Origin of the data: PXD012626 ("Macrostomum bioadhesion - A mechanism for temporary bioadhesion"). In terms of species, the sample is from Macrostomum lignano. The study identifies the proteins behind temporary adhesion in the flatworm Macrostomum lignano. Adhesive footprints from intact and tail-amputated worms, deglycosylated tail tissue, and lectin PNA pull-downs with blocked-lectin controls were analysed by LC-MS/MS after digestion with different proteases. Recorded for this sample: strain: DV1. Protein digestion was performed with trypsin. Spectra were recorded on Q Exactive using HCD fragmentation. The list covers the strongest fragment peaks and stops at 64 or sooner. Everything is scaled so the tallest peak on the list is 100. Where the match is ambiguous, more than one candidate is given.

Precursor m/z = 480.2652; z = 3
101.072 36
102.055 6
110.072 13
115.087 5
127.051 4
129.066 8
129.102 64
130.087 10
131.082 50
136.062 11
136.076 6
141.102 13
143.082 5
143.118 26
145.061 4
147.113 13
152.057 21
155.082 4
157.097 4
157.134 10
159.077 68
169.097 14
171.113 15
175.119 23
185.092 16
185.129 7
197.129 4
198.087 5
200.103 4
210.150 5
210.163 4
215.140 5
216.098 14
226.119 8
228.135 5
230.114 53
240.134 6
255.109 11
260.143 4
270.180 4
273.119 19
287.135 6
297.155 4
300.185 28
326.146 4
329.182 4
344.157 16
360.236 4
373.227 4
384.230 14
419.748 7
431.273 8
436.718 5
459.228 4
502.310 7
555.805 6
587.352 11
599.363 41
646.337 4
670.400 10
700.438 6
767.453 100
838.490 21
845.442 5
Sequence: SAAVGSQAPAPAAGKR (prob. 99%)
PTMs: none
Share of listed intensity explained: 79%
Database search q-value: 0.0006
Measured neutral mass: 1437.774 Da
Stretches of unproven order: S1-A2, G5-Q7, G14-K15
Labelled peaks: 767.453 y8; 159.077 b2; 129.102 internal-VG-CO; 230.114 b3; 131.082 a2; 599.363 y6; 101.072 Q immonium; 300.185 y6^2; 143.118 internal-AV-CO; 175.119 y1; 838.490 y9; 273.119 internal-GSQ; 344.157 internal-GSQA; 171.113 internal-AV; 169.097 internal-AP; 384.230 y8^2; 216.098 internal-SQ; 141.102 internal-AP-CO; 255.109 internal-GSQ-H2O; 670.400 y7; 129.066 internal-AG; 431.273 y4; 502.310 y5; 419.748 y9^2; 287.135 internal-SQA; 240.134 internal-APA; 555.805 y12^2; 115.087 internal-AA-CO; 143.082 internal-AA; 198.087 internal-SQ-H2O; 228.135 internal-AVG; 297.155 internal-QAP; 157.097 internal-VG; 127.051 internal-GS-H2O; 329.182 b4; 200.103 internal-QA; 360.236 y3; 145.061 internal-GS